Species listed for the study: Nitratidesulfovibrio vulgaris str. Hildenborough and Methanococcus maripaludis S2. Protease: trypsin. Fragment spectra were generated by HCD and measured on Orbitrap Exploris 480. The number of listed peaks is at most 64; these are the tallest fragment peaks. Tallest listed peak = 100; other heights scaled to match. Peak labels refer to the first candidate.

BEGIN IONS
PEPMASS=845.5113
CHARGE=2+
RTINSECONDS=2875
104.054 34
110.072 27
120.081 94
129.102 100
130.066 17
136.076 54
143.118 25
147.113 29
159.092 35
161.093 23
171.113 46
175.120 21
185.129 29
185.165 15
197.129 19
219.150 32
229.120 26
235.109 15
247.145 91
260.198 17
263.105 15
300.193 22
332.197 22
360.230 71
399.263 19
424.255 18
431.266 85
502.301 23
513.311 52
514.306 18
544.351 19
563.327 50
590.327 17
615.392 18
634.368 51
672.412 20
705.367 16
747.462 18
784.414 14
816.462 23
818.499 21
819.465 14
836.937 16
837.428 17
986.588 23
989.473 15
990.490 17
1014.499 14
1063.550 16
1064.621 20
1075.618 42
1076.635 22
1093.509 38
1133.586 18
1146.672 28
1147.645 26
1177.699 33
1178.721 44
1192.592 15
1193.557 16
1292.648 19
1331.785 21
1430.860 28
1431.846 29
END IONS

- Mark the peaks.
  y2 = 161.093 | y6 = 513.311 | y12 = 1075.618 | y13 = 1146.672 | b2 = 247.145 | b3 = 360.230 | b4 = 431.266 | b5 = 544.351 | b6 = 615.392 | b7 = 672.412 | b11 = 1064.621 | b12 = 1177.699 | b14 = 1331.785 | b15 = 1430.860 | a2 = 219.150 | internal FIA = 332.197 | internal PGVVA = 424.255 | imm(H) = 110.072 | imm(F) = 120.081

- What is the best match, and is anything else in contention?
  VFIAIAGLAAHLPGVVAA
Posterior probability: 99%

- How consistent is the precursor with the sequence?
  The m/z calculates to 845.5062, so the error is +6.1 ppm.

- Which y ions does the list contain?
  y2, y6, y12 and y13.

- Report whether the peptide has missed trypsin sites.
  The peptide contains none.

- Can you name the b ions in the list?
  b2, b3, b4, b5, b6, b7, b11, b12, b14 and b15.